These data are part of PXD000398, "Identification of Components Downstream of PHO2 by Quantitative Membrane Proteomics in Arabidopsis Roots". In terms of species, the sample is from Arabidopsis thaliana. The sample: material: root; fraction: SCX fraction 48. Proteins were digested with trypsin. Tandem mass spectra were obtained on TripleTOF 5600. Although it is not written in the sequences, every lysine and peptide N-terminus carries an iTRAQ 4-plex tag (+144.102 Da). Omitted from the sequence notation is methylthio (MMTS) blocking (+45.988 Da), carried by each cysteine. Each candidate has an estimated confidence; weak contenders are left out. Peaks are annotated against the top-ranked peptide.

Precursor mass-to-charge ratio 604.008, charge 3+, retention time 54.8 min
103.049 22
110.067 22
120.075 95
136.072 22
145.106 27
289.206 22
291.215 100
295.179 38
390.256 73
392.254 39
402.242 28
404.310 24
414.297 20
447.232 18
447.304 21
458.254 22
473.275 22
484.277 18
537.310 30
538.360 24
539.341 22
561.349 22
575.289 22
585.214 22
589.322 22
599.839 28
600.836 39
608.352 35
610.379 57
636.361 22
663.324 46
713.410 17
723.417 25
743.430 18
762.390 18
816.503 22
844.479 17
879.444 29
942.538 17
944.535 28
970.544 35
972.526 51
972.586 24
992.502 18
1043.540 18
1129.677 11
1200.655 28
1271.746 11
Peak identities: y1 291.215 | y3 539.341 | y4 610.379 | b2 414.297 | b6 844.479 | b7(2+) 458.254 | b8 972.526 | b10 1200.655 | b10(2+) 600.836
Potential peptides: {"LRPEFGAGLDAFTK": "high, 99%"}
PTMs: only the fixed ones; Formula: C78[13C]6H132N20[15N]2O22; Cleavages seen: 7 of 13; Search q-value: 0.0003; Order not shown by the fragments: L1-R2, P3-G6, L9-D10, F12-T13